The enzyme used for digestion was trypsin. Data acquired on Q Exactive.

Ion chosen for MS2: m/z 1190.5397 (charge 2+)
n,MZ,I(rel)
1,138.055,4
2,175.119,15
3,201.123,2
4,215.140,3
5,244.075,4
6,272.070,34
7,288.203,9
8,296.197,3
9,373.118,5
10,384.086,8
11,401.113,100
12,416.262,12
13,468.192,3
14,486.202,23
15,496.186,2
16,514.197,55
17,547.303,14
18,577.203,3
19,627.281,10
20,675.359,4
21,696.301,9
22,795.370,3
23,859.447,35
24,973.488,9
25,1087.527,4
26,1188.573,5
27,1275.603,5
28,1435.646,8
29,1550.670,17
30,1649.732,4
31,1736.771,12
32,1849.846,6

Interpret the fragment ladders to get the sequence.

The neutral mass calculated from the precursor m/z 1190.5397 and charge 2+ is 2379.065 Da.

Reading the y ions from the C-terminus, with water plus a proton (19.018) as the start:
y1 175.119: +156.101 = R
y2 288.203: +113.084 = L/I
y3 416.262: +128.059 = Q
y4 547.303: +131.041 = M
y5 675.359: +128.056 = Q
y7 859.447: +184.088 = a gap, perhaps P + S
y8 973.488: +114.041 = N
y9 1087.527: +114.039 = N
y10 1188.573: +101.046 = T
y11 1275.603: +87.030 = S
y12 1435.646: +160.043 = C(+57.02)
y13 1550.670: +115.024 = D
y14 1649.732: +99.062 = V
y15 1736.771: +87.039 = S
y16 1849.846: +113.075 = L/I
Step from the last y ion to MH+: 530.23 = an unread stretch

The steps fix <530.23>LSVDC(cam)STNN<184.088>QMQLR, where a mass stands for residues that they leave open. L is written for L/I.

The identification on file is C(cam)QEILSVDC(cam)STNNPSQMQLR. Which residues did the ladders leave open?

C(cam)QEI accounts for the 530.23 gap (calc. 530.216).
PS accounts for the 184.088 gap (calc. 184.085).
Calculated mass 2379.062 Da; observed 2379.065 Da.

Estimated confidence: very likely, 95%
Fragment assignments:
175.119,y_1+
288.203,y_2+
416.262,y_3+
547.303,y_4+
675.359,y_5+
859.447,y_7+
973.488,y_8+
1087.527,y_9+
1188.573,y_10+
1275.603,y_11+
1435.646,y_12+
1550.670,y_13+
1649.732,y_14+
1736.771,y_15+
1849.846,y_16+
272.070,b_2-NH3+
401.113,b_3-NH3+
514.197,b_4-NH3+
627.281,b_5-NH3+
201.123,internal LS